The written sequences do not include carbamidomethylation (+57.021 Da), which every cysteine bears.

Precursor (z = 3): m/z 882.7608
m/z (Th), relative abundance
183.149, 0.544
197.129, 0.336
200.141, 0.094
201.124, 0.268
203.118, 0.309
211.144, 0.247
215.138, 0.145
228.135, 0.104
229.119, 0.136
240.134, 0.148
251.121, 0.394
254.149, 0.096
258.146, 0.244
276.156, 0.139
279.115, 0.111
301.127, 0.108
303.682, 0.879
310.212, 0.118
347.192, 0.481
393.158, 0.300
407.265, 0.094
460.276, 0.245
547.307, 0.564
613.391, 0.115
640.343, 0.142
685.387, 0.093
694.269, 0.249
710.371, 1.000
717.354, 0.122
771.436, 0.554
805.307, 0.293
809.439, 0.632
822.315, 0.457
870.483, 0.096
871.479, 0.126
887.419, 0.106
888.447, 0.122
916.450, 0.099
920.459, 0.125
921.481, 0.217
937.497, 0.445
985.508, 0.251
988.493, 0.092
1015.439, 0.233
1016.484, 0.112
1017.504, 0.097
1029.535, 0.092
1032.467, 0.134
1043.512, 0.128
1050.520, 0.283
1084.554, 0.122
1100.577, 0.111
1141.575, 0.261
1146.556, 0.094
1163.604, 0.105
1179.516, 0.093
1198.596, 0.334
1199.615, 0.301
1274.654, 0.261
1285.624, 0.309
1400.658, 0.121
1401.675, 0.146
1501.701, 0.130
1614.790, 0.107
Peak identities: 276.156 y2+ +EK, 347.192 y3+ +A, 460.276 y4+ +L, 547.307 y5+ +S, 710.371 y6+ +Y, 809.439 y7+ +V, 937.497 y8+ +Q, 1084.554 y9+ +F, 1141.575 y10+ +G, 1198.596 y11+ +G, 1285.624 y12+ +S, 1400.658 y13+ +D, 1501.701 y14+ +T, 1614.790 y15+ +L, 279.115 b2+ +FM, 393.158 b3+ +N, 694.269 b5+ +WD, 822.315 b6+ +Q, 1032.467 b8+ +PI, 258.146 y2-H2O+, 920.459 y8-NH3+, 805.307 b6-NH3+, 1015.439 b8-NH3+, 251.121 a2+, 183.149 PI-CO internal, 197.129 LT-H2O internal, 200.141 QV-CO internal, 201.124 SL internal, 211.144 PI internal, 215.138 LT internal, 228.135 QV internal, 301.127 NW internal
Possible sequences:
1. FMNWDQPILTDSGGFQVYSLAEK	0.90
Mods: none
Precursor mass error: +5.1 ppm
Matched intensity: 62%
Organism: Streptococcus mutans
Order taken from the database: F1-M2, W4-D5, P7-I8, E22-K23

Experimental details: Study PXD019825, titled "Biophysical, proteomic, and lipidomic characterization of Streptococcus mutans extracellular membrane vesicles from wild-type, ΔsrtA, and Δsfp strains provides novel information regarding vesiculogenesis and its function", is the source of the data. Species sampled: Streptococcus mutans serotype C. Conditions of this sample: material: cytoplasmic membrane; medium: Terleckyj defined medium; genotype: wild type. The peptides come from proteins digested with trypsin. Tandem mass spectra were obtained on Q Exactive HF.